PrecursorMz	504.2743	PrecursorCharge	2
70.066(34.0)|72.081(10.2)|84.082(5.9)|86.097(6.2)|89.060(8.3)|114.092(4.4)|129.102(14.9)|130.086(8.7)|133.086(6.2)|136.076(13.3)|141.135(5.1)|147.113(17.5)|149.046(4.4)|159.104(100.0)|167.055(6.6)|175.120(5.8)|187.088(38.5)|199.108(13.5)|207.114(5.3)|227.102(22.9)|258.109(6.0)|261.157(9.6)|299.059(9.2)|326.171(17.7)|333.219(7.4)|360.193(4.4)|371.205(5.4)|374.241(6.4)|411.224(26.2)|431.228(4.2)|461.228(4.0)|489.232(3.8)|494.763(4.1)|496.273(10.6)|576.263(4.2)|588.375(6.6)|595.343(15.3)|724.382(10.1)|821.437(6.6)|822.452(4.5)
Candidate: SVPEVYSVK 99%
Chemical formula: C46H74N10O15 | Theoretical neutral mass: 1006.5335 Da | Error: +0.5 ppm | Bonds covered: 6 of 8 | Protein match: GTP diphosphokinase (relA, A0A0H2UR16) | Protein positions: 728-736 | Precursor neutral mass: 1006.534 Da | Order taken from the database: S1-V2, S7-V8
Fragment ions: P immonium = 70.07, y7^2 = 411.22, internal VPE = 326.17, y1 = 147.11, y5 = 595.34, y1-H2O = 129.10, Y immonium = 136.08, y4 = 496.27, V immonium = 72.08, y6 = 724.38, y1-NH3 = 130.09, y3 = 333.22, y7 = 821.44, K-NH3 immonium = 84.08, internal PEVYS = 576.26, internal PEVY = 489.23

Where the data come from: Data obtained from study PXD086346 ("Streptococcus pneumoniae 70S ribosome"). Species: Streptococcus pneumoniae TIGR4. Conditions of this sample: strain: TIGR4; material: purified 70S ribosome; extract: in-gel trypsin digest, three gel slices. The peptides result from digestion with trypsin. Instrument used: Q Exactive HF.